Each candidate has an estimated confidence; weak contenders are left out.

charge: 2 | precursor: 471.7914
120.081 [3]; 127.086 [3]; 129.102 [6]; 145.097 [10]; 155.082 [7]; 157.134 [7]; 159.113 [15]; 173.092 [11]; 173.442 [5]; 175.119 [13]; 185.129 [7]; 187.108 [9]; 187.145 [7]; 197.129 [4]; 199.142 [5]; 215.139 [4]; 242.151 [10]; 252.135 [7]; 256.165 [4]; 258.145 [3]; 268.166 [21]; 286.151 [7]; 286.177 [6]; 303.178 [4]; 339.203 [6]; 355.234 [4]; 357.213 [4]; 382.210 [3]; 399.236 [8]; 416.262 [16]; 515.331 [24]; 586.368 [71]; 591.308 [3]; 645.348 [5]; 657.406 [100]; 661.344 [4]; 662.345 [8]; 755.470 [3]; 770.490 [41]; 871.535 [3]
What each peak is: 175.119 is y1+ +R; 303.178 is y2+ +Q; 416.262 is y3+ +L; 515.331 is y4+ +V; 586.368 is y5+ +A; 657.406 is y6+ +A; 770.490 is y7+ +L; 871.535 is y8+ +T; 173.092 is b2+ +AT; 286.177 is b3+ +L; 357.213 is b4+ +A; 286.151 is y2-NH3+; 399.236 is y3-NH3+; 155.082 is b2-H2O+; 268.166 is b3-H2O+; 339.203 is b4-H2O+; 145.097 is a2+; 157.134 is int LA-CO; 185.129 is int LA; 187.145 is int TL-CO; 197.129 is int TL-H2O; 215.139 is int TL; 242.151 is int LQ; 256.165 is int LAA; 355.234 is int LAAV
Candidates: {"ATLAAVLQR": "99%"}
Modified residues: none; Precursor error: +2.6 ppm; Cleavages seen: 8 of 8; From protein: Hexokinase-2 (HK2, P52789); Order not fixed by the main ion series: none

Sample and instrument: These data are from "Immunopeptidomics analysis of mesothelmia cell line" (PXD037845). The sample was taken from Homo sapiens. No protease was used to prepare these peptides. Instrument used: Orbitrap Fusion.